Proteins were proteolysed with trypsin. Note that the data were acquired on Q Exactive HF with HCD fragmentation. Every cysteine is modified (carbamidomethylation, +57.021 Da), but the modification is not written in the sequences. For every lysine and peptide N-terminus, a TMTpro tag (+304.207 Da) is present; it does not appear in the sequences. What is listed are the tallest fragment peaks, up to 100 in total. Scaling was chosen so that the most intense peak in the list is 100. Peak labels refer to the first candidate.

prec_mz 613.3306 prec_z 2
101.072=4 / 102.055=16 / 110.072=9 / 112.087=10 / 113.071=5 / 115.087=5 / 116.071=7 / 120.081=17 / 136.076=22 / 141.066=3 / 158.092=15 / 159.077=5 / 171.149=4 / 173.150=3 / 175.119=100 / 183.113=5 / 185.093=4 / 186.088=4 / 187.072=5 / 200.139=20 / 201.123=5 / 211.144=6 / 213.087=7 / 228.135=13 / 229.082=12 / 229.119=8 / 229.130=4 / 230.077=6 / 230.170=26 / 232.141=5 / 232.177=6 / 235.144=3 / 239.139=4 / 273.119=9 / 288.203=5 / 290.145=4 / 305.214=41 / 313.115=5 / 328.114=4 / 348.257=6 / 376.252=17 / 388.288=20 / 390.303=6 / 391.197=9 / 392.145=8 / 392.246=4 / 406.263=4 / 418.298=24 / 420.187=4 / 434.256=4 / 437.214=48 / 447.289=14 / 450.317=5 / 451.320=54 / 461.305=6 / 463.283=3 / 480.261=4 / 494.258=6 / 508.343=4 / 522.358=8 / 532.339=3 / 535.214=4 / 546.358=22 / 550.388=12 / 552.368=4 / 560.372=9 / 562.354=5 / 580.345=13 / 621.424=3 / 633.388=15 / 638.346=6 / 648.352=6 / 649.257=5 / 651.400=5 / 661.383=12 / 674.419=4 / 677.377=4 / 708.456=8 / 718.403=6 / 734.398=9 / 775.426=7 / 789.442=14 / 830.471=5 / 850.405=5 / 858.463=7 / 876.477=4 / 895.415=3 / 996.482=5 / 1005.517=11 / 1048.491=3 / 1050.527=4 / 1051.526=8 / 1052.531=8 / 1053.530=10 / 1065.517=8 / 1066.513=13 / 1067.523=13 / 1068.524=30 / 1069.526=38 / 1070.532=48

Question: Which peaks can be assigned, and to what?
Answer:
mz,ion
175.119,y1+
290.145,y2+
437.214,y3+
850.405,y7+
376.252,b1+
447.289,b2+
560.372,b3+
674.419,b4+
789.442,b5+
158.092,y1-NH3+
273.119,y2-NH3+
420.187,y3-NH3+
535.214,y4-NH3+
649.257,y5-NH3+
348.257,a1+
112.087,imm R-NH3
120.081,imm F
305.214,intact tag

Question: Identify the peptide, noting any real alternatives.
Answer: AALNDFDR
Confidence: 0.99

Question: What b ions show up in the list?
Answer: b1, b2, b3, b4 and b5.

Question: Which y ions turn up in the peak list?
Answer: y1, y2, y3 and y7.

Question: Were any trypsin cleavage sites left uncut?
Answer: No missed sites.

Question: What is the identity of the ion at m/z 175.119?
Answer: m/z 175.119 is due to y1+, that is, the last residue (R), charge 1+.